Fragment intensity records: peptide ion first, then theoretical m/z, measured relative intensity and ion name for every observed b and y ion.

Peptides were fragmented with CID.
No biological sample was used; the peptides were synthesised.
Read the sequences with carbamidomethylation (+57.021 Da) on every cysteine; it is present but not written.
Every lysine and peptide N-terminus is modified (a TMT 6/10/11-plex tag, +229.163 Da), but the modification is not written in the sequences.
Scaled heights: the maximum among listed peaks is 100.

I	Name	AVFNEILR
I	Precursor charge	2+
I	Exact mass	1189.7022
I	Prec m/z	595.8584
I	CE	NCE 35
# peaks
175.119;11 y1, 288.203;3 y2, 301.207;26 b1, 400.276;24 b2, 401.287;46 y3, 530.330;3 y4
547.344;15 b3, 644.373;8 y5, 661.387;22 b4, 790.430;100 b5, 791.441;69 y6, 890.509;32 y7
903.514;55 b6, 1016.598;32 b7
END

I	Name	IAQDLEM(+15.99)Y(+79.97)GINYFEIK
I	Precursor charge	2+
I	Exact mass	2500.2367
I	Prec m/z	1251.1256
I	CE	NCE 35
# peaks
376.276;29 y1, 414.291;11 b2, 489.360;24 y2, 542.350;21 b3, 618.402;23 y3, 657.377;100 b4
728.360;5 y9^2, 765.471;31 y4, 770.461;36 b5, 801.877;2 y10^2, 899.504;38 b6, 922.941;8 y12^2
928.534;28 y5, 980.454;5 y13^2, 1042.577;52 y6, 1044.484;9 y14^2, 1046.539;17 b7, 1080.002;12 y15^2
1155.661;11 y7, 1212.683;44 y8, 1289.569;15 b8, 1346.590;7 b9, 1455.712;17 y9, 1459.674;26 b10
1573.717;12 b11, 1602.748;19 y10, 1731.790;2 y11, 1736.780;14 b12, 1844.874;30 y12, 1883.849;8 b13
1959.901;9 y13
END

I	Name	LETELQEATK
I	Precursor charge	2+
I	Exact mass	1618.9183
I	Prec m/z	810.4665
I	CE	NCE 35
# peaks
343.254;23 b1, 376.276;63 y1, 472.297;41 b2, 477.323;28 y2, 524.298;6 y7^2, 548.361;58 y3
573.345;28 b3, 574.822;11 y8^2, 639.343;4 y9^2, 677.403;43 y4, 702.387;86 b4, 805.462;1 y5
815.471;14 b5, 918.546;100 y6, 943.530;42 b6, 1047.588;23 y7, 1072.572;55 b7, 1143.609;29 b8
1148.636;61 y8, 1244.657;27 b9, 1277.679;39 y9
END

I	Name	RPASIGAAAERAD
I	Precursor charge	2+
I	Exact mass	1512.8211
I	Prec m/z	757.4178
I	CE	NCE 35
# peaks
361.183;14 y3, 386.271;33 b1, 512.809;10 b9^2, 577.330;14 b10^2, 641.393;10 b4, 655.381;57 b11^2
690.899;62 b12^2, 882.536;5 b7, 953.573;5 b8, 1024.610;5 b9, 1128.564;100 y12, 1153.653;24 b10
END

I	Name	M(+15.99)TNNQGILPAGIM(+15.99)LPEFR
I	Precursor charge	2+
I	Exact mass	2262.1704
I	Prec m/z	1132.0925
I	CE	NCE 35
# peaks
548.283;33 y4, 978.508;17 y8, 1004.503;50 b7, 1117.587;33 b8, 1146.598;100 y10, 1259.682;50 y11
1429.787;17 y13
END

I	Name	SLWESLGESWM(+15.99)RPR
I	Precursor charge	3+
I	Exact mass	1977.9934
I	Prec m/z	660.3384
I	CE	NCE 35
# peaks
616.366;33 b3, 617.803;67 y10^2, 745.408;100 b4, 832.440;67 b5, 1131.588;33 b8
END

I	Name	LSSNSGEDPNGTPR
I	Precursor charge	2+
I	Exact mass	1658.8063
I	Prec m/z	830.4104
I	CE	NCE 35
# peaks
272.172;1 y2, 343.254;4 b1, 430.241;3 y4, 517.318;2 b3, 631.361;4 b4, 641.337;100 y6
718.393;3 b5, 756.363;4 y7, 775.415;2 b6, 904.457;10 b7, 942.428;2 y9, 1019.484;85 b8
1029.460;2 y10, 1143.503;1 y11, 1230.535;3 y12, 1317.567;6 y13, 1388.649;2 b12
END

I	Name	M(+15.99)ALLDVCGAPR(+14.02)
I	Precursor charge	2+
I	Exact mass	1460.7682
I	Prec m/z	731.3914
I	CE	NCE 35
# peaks
286.187;3 y2, 357.224;3 y3, 377.206;8 b1, 414.246;4 y4, 448.243;4 b2, 507.774;2 y9^2
543.292;2 y10^2, 561.327;10 b3, 574.277;6 y5, 673.345;100 y6, 674.411;31 b4, 788.372;18 y7
789.438;51 b5, 888.506;7 b6, 901.456;17 y8, 1014.540;10 y9, 1048.537;3 b7, 1085.577;16 y10
1105.558;4 b8, 1176.595;17 b9, 1273.648;2 b10
END

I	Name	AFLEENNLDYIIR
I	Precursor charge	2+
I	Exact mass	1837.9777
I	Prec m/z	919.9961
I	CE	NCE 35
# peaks
288.203;1 y2, 301.207;11 b1, 401.287;2 y3, 448.276;21 b2, 561.360;21 b3, 564.350;100 y4
679.377;8 y5, 690.402;39 b4, 792.461;4 y6, 819.445;22 b5, 906.504;5 y7, 933.488;8 b6
1020.547;21 y8, 1047.531;8 b7, 1149.590;22 y9, 1160.615;9 b8, 1275.642;96 b9, 1278.632;25 y10
1391.717;17 y11, 1438.705;9 b10, 1538.785;21 y12, 1551.789;10 b11, 1664.873;12 b12
END

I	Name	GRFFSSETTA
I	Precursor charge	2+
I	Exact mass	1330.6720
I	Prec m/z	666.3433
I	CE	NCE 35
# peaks
191.103;2 y2, 292.150;2 y3, 412.734;5 b5^2, 443.293;4 b2, 456.250;10 b6^2, 508.225;2 y5
520.772;86 b7^2, 523.251;1 y9^2, 571.296;63 b8^2, 595.257;4 y6, 621.819;100 b9^2, 737.430;4 b4
824.462;3 b5, 911.494;3 b6, 1040.536;14 b7, 1141.584;10 b8
END

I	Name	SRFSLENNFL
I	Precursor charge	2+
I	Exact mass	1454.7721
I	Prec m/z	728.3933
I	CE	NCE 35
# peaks
279.170;3 y2, 317.202;1 b1, 393.213;1 y3, 410.748;4 b5^2, 473.303;5 b2, 475.269;36 b6^2
532.290;27 b7^2, 589.312;100 b8^2, 620.372;2 b3, 662.846;78 b9^2, 707.404;4 b4, 820.488;8 b5
949.530;16 b6, 1063.573;9 b7, 1139.584;2 y9, 1177.616;16 b8
END

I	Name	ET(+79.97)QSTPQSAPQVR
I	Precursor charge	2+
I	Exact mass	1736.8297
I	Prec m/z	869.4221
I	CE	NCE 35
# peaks
274.187;1 y2, 359.213;13 b1, 441.743;3 y8^2, 499.299;45 y4, 540.227;14 b2, 570.336;45 y5
657.368;14 y6, 668.285;10 b3, 755.317;8 b4, 785.426;3 y7, 856.365;4 b5, 882.479;100 y8
983.527;32 y9, 1070.559;36 y10, 1081.476;5 b7, 1168.508;2 b8, 1198.617;85 y11, 1239.546;7 b9
1379.631;3 y12, 1464.657;3 b11, 1563.725;7 b12
END